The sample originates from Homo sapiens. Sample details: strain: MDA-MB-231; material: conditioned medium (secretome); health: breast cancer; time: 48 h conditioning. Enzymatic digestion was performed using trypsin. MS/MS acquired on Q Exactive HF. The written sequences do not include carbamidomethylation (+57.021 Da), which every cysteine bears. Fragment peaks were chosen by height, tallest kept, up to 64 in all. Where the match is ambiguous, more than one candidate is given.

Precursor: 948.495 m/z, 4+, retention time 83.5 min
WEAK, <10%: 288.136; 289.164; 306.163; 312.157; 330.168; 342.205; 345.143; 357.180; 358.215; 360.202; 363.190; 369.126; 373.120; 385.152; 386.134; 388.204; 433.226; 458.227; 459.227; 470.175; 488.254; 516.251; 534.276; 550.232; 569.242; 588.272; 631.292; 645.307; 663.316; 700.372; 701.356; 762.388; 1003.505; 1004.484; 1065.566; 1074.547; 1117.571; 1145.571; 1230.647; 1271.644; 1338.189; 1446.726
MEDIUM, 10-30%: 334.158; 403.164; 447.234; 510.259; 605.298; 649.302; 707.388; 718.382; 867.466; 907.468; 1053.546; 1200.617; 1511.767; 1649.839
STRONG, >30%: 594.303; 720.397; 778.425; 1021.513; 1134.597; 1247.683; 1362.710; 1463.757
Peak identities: 363.190 = y9+++, 1271.644 = y11+, 1065.566 = y20++, 1338.189 = y25++, 1003.505 = b10+
Call: LGSAADFLLDISETDLSSLTASIKAPSGRDEPCLLK (low, 60%)